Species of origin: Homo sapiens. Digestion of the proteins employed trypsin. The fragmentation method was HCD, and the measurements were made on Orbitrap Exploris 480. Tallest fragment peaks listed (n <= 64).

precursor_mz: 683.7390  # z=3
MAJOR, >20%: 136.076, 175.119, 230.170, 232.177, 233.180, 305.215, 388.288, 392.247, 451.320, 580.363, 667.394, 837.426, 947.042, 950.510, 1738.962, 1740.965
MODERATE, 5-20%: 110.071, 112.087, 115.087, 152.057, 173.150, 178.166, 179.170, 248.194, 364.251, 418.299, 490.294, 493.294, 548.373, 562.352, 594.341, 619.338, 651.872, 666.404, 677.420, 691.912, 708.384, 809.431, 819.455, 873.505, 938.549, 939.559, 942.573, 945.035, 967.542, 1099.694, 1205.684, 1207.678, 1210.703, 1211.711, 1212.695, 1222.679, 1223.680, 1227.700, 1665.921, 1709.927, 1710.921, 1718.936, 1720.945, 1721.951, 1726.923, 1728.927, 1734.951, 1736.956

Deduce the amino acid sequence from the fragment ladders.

The precursor appears at m/z 683.7390 with charge 3+; its neutral mass is 2048.195 Da.

Take water plus a proton (19.018) as the start and read the y series from the C-terminus:
y1 451.320: +432.302 = K(+304.21)
y2 580.363: +129.043 = E
y3 667.394: +87.031 = S
y4 1099.694: +432.300 = K(+304.21)
Subtract the last y ion from the whole peptide (MH+): 949.51 = a stretch that the mass alone does not identify

In the b series, reading runs from the N-terminus and begins at a proton (1.007):
b1 392.247: +391.240 = S with the terminal +304.21
b2 493.294: +101.047 = T
b3 594.341: +101.047 = T
b4 708.384: +114.043 = N
b5 837.426: +129.042 = E
b6 950.510: +113.084 = L/I

Answer: the peptide is [TMTpro]-STTNELK[TMTpro]SEK[TMTpro], with calculated mass 2048.194 Da. Note that the steps do not separate L from I.

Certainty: very high
Identified fragments:
305.215	tag ion
364.251	a1
392.247	b1
451.320	y1
493.294	b2
562.352	y2-H2O
580.363	y2
594.341	b3
667.394	y3
691.912	b7 2+
708.384	b4
809.431	a5
837.426	b5
950.510	b6
1099.694	y4